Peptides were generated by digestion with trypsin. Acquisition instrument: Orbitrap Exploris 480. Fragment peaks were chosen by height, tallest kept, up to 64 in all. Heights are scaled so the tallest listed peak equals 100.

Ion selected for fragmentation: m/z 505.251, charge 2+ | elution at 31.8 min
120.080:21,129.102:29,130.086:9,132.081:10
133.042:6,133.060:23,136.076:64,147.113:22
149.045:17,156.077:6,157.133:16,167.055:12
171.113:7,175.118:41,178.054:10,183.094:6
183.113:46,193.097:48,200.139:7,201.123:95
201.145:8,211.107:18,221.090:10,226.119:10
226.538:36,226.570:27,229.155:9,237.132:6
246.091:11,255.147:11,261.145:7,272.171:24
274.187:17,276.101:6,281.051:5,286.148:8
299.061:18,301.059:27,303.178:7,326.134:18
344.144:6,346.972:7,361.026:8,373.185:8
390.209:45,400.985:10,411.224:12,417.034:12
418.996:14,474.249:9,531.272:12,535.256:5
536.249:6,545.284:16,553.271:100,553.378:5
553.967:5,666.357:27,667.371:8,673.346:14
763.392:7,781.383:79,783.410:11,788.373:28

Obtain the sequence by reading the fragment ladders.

A precursor at m/z 505.251 with charge 2+ means a neutral mass of 1008.487 Da.

Start at 19.018 (water plus a proton) and follow the y series from the C-terminus:
y1 175.118: +156.100 = R
y2 303.178: +128.060 = Q
y3 390.209: +87.031 = S
y4 553.271: +163.062 = Y
y5 666.357: +113.086 = L/I
y6 781.383: +115.026 = D
Delta mass, final y ion to intact peptide (MH+): 228.11 = possibly D + L/I, or E + V, or M + P (order not shown)

Partial sequence: {228.11}DLYSQR. L is written for L/I.

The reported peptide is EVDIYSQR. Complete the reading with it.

- EV: calculated 228.111, observed 228.11
Total: 1008.488 Da calculated, 1008.487 Da from the precursor.

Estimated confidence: 99%
Interpreted peaks: y_4 = 553.271, a_2 = 201.123, y_6 = 781.383, immonium Y = 136.076, y_3 = 390.209, y_1 = 175.118, y_5 = 666.357, b_2-H2O = 211.107, b_3-H2O = 326.134, y_2-NH3 = 286.148, y_3-NH3 = 373.185, y_2 = 303.178, b_3 = 344.144, y_4-NH3 = 536.249, y_4-H2O = 535.256